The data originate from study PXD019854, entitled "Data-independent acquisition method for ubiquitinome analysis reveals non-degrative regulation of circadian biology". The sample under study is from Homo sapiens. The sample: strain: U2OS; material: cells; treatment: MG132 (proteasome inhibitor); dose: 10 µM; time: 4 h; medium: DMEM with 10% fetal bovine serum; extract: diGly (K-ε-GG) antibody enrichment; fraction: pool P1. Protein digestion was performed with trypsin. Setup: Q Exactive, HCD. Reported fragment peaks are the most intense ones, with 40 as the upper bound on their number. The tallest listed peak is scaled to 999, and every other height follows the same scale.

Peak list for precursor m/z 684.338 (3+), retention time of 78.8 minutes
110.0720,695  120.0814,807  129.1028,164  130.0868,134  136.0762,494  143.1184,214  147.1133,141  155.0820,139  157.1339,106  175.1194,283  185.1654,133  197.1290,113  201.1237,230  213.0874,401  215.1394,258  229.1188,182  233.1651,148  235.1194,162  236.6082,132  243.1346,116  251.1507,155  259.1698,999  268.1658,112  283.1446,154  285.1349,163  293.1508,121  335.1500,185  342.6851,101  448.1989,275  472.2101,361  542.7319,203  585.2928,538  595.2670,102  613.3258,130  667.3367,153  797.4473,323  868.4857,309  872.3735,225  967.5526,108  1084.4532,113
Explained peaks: 175.1194 is y1 +R, 335.1500 is y2 +C[Carbamidomethyl], 472.2101 is y3 +H, 236.6082 is y3++, 585.2928 is y4 +L, 293.1508 is y4++, 342.6851 is y5++ +V, 797.4473 is y6 +L, 868.4857 is y7 +A, 967.5526 is y8 +V, 448.1989 is b3 +YFH, 595.2670 is b4 +F, 872.3735 is b6 +YN, 1084.4532 is b8 +PD, 542.7319 is b8++, 667.3367 is y5-NH3, 283.1446 is a2, 213.0874 is int. PD, 251.1507 is int. LH, 285.1349 is int. FH, 110.0720 is immonium H, 120.0814 is immonium F, 136.0762 is immonium Y
Ranked matches:
- YFHFYNPDVALVLHC[Carbamidomethyl]R (very strong, 99%)
Calculated mass: 2049.9883 Da; Matched intensity: 65%; Backbone bonds with an ion: 11 of 15